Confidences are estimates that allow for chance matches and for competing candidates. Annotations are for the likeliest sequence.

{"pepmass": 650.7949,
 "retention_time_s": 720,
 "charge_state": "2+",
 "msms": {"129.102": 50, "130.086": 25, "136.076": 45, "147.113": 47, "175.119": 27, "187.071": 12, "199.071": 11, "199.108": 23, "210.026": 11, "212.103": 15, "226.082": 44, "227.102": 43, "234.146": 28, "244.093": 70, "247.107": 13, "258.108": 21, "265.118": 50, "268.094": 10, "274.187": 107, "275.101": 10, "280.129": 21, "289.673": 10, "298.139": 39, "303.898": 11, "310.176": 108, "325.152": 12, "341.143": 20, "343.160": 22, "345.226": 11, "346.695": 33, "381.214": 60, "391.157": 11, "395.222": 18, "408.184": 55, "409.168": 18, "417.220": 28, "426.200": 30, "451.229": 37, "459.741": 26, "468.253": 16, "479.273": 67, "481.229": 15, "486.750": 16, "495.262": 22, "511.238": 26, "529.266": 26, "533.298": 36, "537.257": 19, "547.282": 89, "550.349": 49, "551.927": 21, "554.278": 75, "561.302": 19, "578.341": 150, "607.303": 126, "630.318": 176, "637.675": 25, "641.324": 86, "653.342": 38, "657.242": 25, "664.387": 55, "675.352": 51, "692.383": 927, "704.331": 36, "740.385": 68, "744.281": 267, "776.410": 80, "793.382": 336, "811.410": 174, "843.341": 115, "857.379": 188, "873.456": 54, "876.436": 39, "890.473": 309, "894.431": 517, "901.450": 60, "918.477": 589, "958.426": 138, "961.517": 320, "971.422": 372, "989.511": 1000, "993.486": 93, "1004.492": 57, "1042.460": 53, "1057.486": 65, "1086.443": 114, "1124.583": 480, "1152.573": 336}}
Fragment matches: 136.08 [Imm-Y]; 175.12 [y1+]; 226.08 [b2-H2O+]; 244.09 [b2+]; 274.19 [y2+]; 325.15 [b3-H2O+]; 343.16 [b3+]; 426.20 [b4-H2O+]; 529.27 [y5-H2O+]; 547.28 [y5+]; 630.32 [y6-CH4SO+]; 793.38 [y7-CH4SO+]; 857.38 [y7+]; 894.43 [y8-CH4SO+]; 958.43 [y8+]; 1057.49 [y9+]
Rank 1: ENVTYM(+15.99)ASDVR 90%
Error: -1.0 ppm
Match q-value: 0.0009
Observed mass: 1299.575 Da
Order not shown by the fragments: E1-N2, Y5-M6, A7-D9

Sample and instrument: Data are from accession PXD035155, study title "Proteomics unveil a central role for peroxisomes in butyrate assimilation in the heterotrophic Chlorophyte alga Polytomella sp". The sample comes from Polytomella sp. SAG 198.80. Conditions of this sample: strain: SAG 198.80; material: cells; medium: HAP medium with acetate (1 gC/L); time: exponential growth phase. Digest: trypsin. The peptides were measured on Q Exactive HF.